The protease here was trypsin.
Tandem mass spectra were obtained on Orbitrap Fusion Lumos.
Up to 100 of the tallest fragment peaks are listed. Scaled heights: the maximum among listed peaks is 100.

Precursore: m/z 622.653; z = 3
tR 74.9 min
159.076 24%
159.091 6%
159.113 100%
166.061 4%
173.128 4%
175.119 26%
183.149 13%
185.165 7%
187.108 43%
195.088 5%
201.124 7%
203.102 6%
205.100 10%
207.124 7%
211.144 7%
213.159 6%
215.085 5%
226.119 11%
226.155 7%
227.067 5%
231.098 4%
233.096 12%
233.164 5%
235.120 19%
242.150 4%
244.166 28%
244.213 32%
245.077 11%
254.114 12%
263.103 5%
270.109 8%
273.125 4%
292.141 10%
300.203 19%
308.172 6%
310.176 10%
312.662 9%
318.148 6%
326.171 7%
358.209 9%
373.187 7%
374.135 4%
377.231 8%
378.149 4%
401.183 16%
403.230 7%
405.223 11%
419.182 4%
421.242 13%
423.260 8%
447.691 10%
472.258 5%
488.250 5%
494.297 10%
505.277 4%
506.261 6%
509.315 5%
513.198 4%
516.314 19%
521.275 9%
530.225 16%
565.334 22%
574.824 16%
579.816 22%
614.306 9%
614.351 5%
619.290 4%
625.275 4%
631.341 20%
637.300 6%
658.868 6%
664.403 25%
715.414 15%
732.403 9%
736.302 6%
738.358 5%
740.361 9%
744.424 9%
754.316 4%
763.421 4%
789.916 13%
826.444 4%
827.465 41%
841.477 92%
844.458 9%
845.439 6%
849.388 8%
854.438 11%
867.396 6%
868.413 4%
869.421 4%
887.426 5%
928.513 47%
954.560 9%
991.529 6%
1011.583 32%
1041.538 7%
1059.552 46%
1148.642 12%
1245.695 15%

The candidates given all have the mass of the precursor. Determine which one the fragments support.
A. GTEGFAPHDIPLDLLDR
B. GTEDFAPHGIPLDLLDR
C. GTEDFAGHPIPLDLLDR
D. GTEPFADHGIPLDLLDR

Answer: B
The counts of b and y ions that match are 11 for A, 17 for B, 14 for C and 14 for D.

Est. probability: 0.99
Annotated peaks: 159.076 -> b2+, 175.119 -> y1+, 270.109 -> b3-H2O+, 292.141 -> internal PHG, 308.172 -> internal HGI, 326.171 -> internal PLD, 403.230 -> y3+, 405.223 -> internal PHGI, 419.182 -> b8-H2O++, 421.242 -> y7++, 447.691 -> b9-H2O++, 516.314 -> y4+, 574.824 -> y10++, 614.351 -> y11-H2O++, 631.341 -> y5+, 658.868 -> y12++, 732.403 -> y13++, 744.424 -> y6+, 789.916 -> y14++, 841.477 -> y7+, 845.439 -> y15-H2O++, 854.438 -> y15++, 954.560 -> y8+, 1011.583 -> y9+, 1148.642 -> y10+, 1245.695 -> y11+
Further peaks fit a co-eluting peptide: SVMTYVAALYK, charge 2, m/z 623.33; its peaks: 187.108 -> b2+, 310.176 -> y2+, 318.148 -> b3+, 423.260 -> y3+, 494.297 -> y4+, 565.334 -> y5+, 664.403 -> y6+, 827.465 -> y7+, 928.513 -> y8+, 1059.552 -> y9+